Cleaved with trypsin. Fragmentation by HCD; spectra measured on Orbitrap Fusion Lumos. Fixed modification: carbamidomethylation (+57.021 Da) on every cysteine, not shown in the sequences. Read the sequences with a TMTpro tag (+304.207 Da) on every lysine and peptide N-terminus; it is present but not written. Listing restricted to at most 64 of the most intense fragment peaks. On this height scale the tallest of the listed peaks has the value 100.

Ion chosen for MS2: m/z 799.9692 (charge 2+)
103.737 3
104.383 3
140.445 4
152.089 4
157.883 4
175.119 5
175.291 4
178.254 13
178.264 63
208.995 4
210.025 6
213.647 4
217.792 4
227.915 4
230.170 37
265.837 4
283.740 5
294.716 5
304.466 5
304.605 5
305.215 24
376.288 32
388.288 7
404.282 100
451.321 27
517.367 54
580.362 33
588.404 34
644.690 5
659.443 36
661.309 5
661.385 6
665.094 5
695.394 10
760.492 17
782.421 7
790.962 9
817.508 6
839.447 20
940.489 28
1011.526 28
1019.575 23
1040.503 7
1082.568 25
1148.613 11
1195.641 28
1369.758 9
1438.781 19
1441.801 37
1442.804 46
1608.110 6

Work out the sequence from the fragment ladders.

Neutral mass 1597.924 Da (precursor m/z 799.9692, 2+).

y series, C-terminal end first, starting from the mass of water plus a proton (19.018):
y1 451.321: +432.303 = K(+304.21)
y2 580.362: +129.041 = E
y3 695.394: +115.032 = D
y4 782.421: +87.027 = S
y5 839.447: +57.026 = G
y6 940.489: +101.042 = T
y7 1011.526: +71.037 = A
y8 1082.568: +71.042 = A
y9 1195.641: +113.073 = L/I
Last y ion to MH+: 403.29 = V with the terminal +304.21

Beginning at a proton (1.007), read the b ions from the N-terminus:
b1 404.282: +403.275 = V with the terminal +304.21
b2 517.367: +113.085 = L/I
b3 588.404: +71.037 = A
b4 659.443: +71.039 = A
b5 760.492: +101.049 = T
b6 817.508: +57.016 = G
b8 1019.575: +202.067 = perhaps A + M, or D + S (order unknown)
b9 1148.613: +129.038 = E
Interval from the last b ion to the full peptide (MH+ less H2O): 432.31 = K(+304.21)

Assigned peptide VIAATGSDEK, theoretical mass 1597.917 Da. These steps cannot tell L from I.

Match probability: 99%
What each peak is: 451.321 (y1); 580.362 (y2); 695.394 (y3); 782.421 (y4); 839.447 (y5); 940.489 (y6); 1011.526 (y7); 1082.568 (y8); 1195.641 (y9); 404.282 (b1); 517.367 (b2); 588.404 (b3); 659.443 (b4); 760.492 (b5); 817.508 (b6); 1019.575 (b8); 1148.613 (b9); 376.288 (a1); 790.962 (parent-H2O++); 305.215 (whole tag)